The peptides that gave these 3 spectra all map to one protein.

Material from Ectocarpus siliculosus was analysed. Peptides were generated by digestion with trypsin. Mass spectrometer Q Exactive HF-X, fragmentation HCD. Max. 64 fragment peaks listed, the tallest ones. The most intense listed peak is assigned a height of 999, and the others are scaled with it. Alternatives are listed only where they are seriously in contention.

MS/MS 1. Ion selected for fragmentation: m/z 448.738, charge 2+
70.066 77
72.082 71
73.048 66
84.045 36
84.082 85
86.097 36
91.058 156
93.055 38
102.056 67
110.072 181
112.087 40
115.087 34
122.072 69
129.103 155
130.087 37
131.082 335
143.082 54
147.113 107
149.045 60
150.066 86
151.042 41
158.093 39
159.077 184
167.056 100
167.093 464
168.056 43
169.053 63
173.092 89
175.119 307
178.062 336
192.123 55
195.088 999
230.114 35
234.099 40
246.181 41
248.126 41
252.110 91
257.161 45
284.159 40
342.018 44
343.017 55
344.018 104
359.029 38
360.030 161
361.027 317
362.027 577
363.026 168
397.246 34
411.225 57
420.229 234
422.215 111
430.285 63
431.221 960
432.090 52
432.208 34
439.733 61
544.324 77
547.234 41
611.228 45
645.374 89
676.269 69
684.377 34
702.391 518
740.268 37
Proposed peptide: GHGTNGVVR - 0.99
Fragment assignments:
  72.082 immonium V
  110.072 immonium H
  112.087 immonium R-NH3
  158.093 y1-NH3
  167.093 a2
  175.119 y1
  195.088 b2
  252.110 b3
  257.161 y2-NH3
  411.225 y8-H2O²⁺
  420.229 y8²⁺
  430.285 y4
  439.733 precursor-H2O²⁺
  544.324 y5
  645.374 y6
  684.377 y7-H2O
  702.391 y7

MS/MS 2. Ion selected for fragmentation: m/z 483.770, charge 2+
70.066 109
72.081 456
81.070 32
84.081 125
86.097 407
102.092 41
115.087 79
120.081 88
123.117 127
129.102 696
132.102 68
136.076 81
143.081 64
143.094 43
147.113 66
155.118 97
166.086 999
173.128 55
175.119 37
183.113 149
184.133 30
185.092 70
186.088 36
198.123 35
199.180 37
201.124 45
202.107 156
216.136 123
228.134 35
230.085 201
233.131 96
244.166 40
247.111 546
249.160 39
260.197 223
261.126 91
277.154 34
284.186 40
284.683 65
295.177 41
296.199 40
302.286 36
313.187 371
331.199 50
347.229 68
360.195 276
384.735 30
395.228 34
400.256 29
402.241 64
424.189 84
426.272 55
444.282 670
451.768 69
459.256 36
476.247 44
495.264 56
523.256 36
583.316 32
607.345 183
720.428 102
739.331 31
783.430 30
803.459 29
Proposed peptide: VM(ox)LYPSKI - 0.99
Fragment assignments:
  70.066 immonium P
  72.081 immonium V
  84.081 immonium K-NH3
  86.097 immonium L/I
  132.102 y1
  136.076 immonium Y
  183.113 b2-CH4SO
  247.111 b2
  260.197 y2
  295.177 internal PSK-H2O
  296.199 b3-CH4SO
  313.187 internal PSK
  347.229 y3
  360.195 b3
  424.189 internal M(ox)LY
  426.272 y4-H2O
  444.282 y4
  451.768 precursor-CH4SO²⁺
  476.247 internal YPSK
  495.264 a4
  523.256 b4
  607.345 y5
  720.428 y6

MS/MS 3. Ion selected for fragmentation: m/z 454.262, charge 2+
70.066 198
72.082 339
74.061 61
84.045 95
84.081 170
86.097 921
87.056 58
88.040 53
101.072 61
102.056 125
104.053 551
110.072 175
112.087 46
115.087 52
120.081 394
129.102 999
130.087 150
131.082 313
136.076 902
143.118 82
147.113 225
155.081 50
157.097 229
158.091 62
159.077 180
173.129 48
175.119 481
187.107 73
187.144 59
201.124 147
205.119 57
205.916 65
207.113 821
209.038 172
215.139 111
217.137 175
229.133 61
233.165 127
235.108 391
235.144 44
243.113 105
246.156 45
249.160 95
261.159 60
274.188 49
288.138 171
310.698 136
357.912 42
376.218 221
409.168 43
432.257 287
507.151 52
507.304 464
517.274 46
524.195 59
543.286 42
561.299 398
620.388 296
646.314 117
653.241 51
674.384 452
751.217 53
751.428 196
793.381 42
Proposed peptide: GVMLGFKR - 0.90
Fragment assignments:
  72.082 immonium V
  84.081 immonium K-NH3
  86.097 immonium L/I
  104.053 immonium M
  112.087 immonium R-NH3
  120.081 immonium F
  129.102 a2
  157.097 b2
  158.091 y1-NH3
  175.119 y1
  288.138 b3
  310.698 y5²⁺
  376.218 y6²⁺
  507.304 y4
  620.388 y5
  751.428 y6

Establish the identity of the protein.
Ribosomal protein L35 (Esi_0391_0021, D7G033).

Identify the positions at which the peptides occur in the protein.
GVMLGFKR (60-67), GHGTNGVVR (123-131), VMLYPSKI (149-156).

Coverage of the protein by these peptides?
Coverage = 25/156 residues = 16%.